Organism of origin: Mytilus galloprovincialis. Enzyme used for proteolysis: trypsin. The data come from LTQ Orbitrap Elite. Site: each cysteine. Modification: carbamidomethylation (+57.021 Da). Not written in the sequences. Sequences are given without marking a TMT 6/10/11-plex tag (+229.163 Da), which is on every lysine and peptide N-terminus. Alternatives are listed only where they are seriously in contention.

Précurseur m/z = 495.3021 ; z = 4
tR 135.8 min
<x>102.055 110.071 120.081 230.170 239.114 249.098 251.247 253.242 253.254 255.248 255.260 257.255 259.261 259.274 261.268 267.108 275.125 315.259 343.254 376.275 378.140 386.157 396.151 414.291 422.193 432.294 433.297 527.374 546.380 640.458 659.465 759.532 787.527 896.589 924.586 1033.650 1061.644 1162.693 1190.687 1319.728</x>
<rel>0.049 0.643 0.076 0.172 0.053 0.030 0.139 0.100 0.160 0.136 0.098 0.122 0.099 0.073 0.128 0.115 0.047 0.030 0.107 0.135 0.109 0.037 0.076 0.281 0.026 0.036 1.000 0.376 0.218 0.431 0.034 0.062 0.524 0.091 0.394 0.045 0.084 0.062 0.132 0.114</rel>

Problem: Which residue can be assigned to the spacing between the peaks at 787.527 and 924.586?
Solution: The interval measures 137.059 and matches histidine (H), residue mass 137.059.

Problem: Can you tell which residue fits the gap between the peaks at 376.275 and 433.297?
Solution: The gap is 57.022, which matches glycine (G), residue mass 57.021.

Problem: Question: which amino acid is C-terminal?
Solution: Lysine [K].

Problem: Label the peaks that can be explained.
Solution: [(376.28, "y1 +K"), (433.30, "y2 +G"), (546.38, "y3 +L"), (659.47, "y4 +L"), (343.25, "b1 +I"), (414.29, "b2 +A"), (527.37, "b3 +L"), (640.46, "b4 +L"), (787.53, "b5 +F"), (924.59, "b6 +H"), (1061.64, "b7 +H"), (1190.69, "b8 +E"), (1319.73, "b9 +E"), (315.26, "a1"), (759.53, "a5"), (896.59, "a6"), (1033.65, "a7"), (1162.69, "a8"), (239.11, "HE-CO internal"), (249.10, "HE-H2O internal"), (267.11, "HE internal"), (275.13, "HH internal"), (378.14, "HEE-H2O internal"), (396.15, "HEE internal"), (422.19, "FHH internal"), (102.06, "imm(E)"), (110.07, "imm(H)"), (120.08, "imm(F)"), (230.17, "whole tag")]

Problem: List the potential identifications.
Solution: IALLFHHEELLGK
Posterior probability: 99%

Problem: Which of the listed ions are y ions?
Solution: y1, y2, y3 and y4.

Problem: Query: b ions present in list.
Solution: b1, b2, b3, b4, b5, b6, b7, b8 and b9.

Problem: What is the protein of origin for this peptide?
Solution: Aubergine (MGAL_10B073040, A0A8B6G8F3), residues 156 to 168 (shared; other genes: 1).